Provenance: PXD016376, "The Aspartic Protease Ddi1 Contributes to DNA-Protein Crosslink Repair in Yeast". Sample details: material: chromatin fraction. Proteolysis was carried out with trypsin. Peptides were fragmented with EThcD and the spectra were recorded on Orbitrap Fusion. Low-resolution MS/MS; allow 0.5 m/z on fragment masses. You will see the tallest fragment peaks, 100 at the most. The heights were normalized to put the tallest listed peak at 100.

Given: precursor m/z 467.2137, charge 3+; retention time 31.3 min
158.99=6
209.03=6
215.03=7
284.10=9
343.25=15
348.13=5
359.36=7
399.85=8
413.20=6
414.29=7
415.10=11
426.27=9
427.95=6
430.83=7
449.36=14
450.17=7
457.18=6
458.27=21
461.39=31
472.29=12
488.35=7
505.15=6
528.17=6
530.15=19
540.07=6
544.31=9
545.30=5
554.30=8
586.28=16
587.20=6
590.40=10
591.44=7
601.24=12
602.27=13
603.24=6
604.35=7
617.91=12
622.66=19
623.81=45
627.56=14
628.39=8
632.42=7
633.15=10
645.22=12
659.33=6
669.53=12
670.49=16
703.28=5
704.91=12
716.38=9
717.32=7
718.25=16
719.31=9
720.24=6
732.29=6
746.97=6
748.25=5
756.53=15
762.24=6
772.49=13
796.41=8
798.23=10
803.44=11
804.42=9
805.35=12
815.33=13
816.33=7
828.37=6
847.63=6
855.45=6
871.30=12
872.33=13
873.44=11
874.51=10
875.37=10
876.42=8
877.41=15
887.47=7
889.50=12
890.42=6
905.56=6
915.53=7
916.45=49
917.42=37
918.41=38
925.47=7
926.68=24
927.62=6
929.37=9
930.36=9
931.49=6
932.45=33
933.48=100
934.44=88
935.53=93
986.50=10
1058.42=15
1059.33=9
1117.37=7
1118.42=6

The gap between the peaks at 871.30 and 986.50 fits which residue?
gap=115.20; residue=aspartate (D); residue mass=115.03

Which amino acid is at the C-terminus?
The residue is arginine (R).

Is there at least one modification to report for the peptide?
No, none to report.

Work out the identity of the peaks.
461.39 prec-H2O^3
530.15 c4
586.28 z5
1058.42 c9
756.53 z7
343.25 z3
772.49 y7
815.33 c7
602.27 y5
645.22 c5
472.29 z4
871.30 z8
415.10 c3
986.50 z9
929.37 c8
284.10 c2
399.85 b7^2
887.47 y8
488.35 y4

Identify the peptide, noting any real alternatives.
EHMDDGINEAIR - firm, 99%

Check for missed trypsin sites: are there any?
There are none.

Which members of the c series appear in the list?
c2, c3, c4, c5, c7, c8 and c9.

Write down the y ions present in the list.
y4, y5, y7 and y8.